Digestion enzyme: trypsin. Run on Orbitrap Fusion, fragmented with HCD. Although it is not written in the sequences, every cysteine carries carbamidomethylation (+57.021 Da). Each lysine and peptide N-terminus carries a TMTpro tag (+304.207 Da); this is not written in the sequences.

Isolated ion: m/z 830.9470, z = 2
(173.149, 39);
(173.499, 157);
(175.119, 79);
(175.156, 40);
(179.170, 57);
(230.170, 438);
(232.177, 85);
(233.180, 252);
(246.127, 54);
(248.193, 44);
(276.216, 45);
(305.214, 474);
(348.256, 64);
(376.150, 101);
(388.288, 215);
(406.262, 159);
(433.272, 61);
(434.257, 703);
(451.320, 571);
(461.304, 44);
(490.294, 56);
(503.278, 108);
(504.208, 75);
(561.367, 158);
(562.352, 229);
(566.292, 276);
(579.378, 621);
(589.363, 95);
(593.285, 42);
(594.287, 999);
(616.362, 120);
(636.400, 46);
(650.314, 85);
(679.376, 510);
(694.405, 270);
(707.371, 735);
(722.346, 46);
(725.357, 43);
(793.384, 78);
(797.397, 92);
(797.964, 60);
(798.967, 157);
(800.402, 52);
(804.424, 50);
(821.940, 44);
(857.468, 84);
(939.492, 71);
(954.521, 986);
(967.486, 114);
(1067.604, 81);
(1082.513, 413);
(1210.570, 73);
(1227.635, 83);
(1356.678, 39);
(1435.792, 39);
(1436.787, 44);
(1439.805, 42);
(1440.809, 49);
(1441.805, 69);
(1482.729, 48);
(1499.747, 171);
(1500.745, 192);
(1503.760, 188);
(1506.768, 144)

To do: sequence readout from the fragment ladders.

A neutral mass of 1659.879 Da follows from the precursor at m/z 830.9470 with charge 2+.

y series (read from the C-terminus; start 19.018, water plus a proton):
y1 451.320: +432.302 = K(+304.21)
y2 579.378: +128.058 = Q
y3 694.405: +115.027 = D
y4 857.468: +163.063 = Y
y5 954.521: +97.053 = P
y6 1067.604: +113.083 = L/I
y7 1227.635: +160.031 = C(+57.02)
From the last y ion up to MH+: 433.25 = E with the terminal +304.21

b series (read from the N-terminus; start 1.007, a proton):
b1 434.257: +433.250 = E with the terminal +304.21
b2 594.287: +160.030 = C(+57.02)
b3 707.371: +113.084 = L/I
b4 804.424: +97.053 = P
b5 967.486: +163.062 = Y
b6 1082.513: +115.027 = D
b7 1210.570: +128.057 = Q
What is left from the last b ion to MH+ less water: 432.31 = K(+304.21)

Matched to ECLPYDQK, 1659.879 Da calc. The mass differences alone cannot distinguish L from I.

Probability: 99%
Annotation:
mz,ion
305.214,whole tag
376.150,int. PYD
406.262,a1
434.257,b1
451.320,y1
504.208,int. PYDQ
561.367,y2-18
562.352,y2-17
566.292,a2
579.378,y2
594.287,b2
679.376,a3
694.405,y3
707.371,b3
804.424,b4
821.940,precursor-18^2
857.468,y4
939.492,a5
954.521,y5
967.486,b5
1067.604,y6
1082.513,b6
1210.570,b7
1227.635,y7